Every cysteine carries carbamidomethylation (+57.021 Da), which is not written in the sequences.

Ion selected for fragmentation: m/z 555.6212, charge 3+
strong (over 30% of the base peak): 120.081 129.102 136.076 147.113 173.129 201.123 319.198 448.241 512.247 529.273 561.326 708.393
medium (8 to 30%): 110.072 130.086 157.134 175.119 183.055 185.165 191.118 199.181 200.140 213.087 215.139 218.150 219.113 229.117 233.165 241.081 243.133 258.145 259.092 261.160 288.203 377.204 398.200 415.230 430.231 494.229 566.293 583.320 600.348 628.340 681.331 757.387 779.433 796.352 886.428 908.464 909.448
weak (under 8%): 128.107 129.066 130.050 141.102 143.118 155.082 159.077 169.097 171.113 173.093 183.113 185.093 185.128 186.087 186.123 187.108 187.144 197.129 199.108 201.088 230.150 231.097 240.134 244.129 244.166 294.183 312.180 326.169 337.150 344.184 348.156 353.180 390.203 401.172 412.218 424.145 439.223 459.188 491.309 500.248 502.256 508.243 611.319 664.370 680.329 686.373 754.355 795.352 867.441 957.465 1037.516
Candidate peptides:
- KTGQNVEEAFLETAK 99%
Formula: C72H117N19O26
Error: +0.0 ppm
Share of listed intensity explained: 61%
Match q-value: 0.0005
Precursor neutral mass: 1663.842 Da
Peptide ends: one end was not made by the enzyme
Residues whose order the peaks leave open: K1-T2, G3-Q4
Ion assignments: 120.081 immonium F | 129.102 y1-H2O+ | 130.086 y1-NH3+ | 147.113 y1+ | 155.082 int(TA-H2O) | 159.077 int(TG) | 173.093 int(TA) | 186.087 int(GQ) | 191.118 int(AF-CO) | 200.140 y2-H2O+ | 201.088 int(EA) | 201.123 y2-NH3+ | 213.087 int(ET-H2O) | 215.139 int(LE-CO) | 218.150 y2+ | 219.113 int(AF) | 229.117 int(VE) | 230.150 b2+ | 231.097 int(ET) | 233.165 int(FL-CO) | 241.081 int(EE-H2O) | 243.133 int(LE) | 259.092 int(EE) | 261.160 int(FL) | 319.198 y3+ | 326.169 int(LET-H2O) | 344.184 int(LET) | 348.156 int(EAF) | 390.203 int(FLE) | 398.200 b4-NH3+ | 415.230 b4+ | 430.231 y4-H2O+ | 448.241 y4+ | 512.247 b5-NH3+ | 529.273 b5+ | 561.326 y5+ | 600.348 a6+ | 611.319 b6-NH3+ | 628.340 b6+ | 681.331 y12-NH3++ | 708.393 y6+ | 757.387 b7+ | 779.433 y7+ | 886.428 b8+ | 957.465 b9+ | 1037.516 y9+

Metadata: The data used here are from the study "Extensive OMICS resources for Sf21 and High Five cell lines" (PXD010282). Organisms in this study: Spodoptera frugiperda and Trichoplusia ni. The sample: strain: Sf21; material: cells; extract: tryptic peptides, high pH reversed-phase prefractionated; method: MaxQuant Andromeda peak list, HCD FTMS. Protein cleavage by trypsin. Processing: isotope clusters collapsed and converted to charge 1; other peaks left as measured.